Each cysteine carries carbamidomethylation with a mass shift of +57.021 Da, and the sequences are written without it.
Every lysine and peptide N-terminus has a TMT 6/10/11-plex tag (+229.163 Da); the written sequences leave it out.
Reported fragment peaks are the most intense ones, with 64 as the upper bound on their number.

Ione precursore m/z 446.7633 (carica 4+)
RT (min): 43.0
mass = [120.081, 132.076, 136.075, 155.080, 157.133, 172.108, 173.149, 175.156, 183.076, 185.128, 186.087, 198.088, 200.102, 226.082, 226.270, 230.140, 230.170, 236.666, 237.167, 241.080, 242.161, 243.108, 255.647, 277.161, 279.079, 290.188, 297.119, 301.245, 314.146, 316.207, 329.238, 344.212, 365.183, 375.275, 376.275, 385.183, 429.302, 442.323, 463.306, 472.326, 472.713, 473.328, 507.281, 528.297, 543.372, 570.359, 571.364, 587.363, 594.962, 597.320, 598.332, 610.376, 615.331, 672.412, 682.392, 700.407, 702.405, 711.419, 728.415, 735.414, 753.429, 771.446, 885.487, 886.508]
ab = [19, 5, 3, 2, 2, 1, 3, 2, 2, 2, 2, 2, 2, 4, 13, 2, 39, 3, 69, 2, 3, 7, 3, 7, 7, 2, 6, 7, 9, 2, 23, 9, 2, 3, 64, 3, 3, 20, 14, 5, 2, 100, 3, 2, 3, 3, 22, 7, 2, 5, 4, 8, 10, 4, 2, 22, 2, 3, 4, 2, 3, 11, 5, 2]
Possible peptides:
1) VLEEANQAINPK [99%]
Mods: only the fixed ones; Molecular formula: C73[13C]8H136N18[15N]2O24; Precursor mass error: -0.3 ppm
Peak annotations:
- 376.275: y(1)
- 473.328: y(2)
- 237.167: y(2)^2+
- 329.238: b(1)
- 442.323: b(2)
- 571.364: b(3)
- 700.407: b(4)
- 771.446: b(5)
- 885.487: b(6)
- 598.332: y(9)-H2O^2+
- 682.392: b(4)-H2O
- 753.429: b(5)-H2O
- 301.245: a(1)
- 543.372: a(3)
- 672.412: a(4)
- 157.133: internal AI-CO
- 172.108: internal QA-CO
- 185.128: internal AI
- 186.087: internal AN
- 200.102: internal QA
- 243.108: internal NQ
- 314.146: internal ANQ
- 385.183: internal ANQA
- 230.170: intact tag

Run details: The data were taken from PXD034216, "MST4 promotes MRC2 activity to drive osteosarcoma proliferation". Derived from Homo sapiens. Sample conditions: strain: SaOS-2; material: osteosarcoma cells; tmt mix: MST4 overexpression and empty vector control, three replicates each. The protease used was trypsin. Instrument: Orbitrap Fusion (fragmentation by HCD).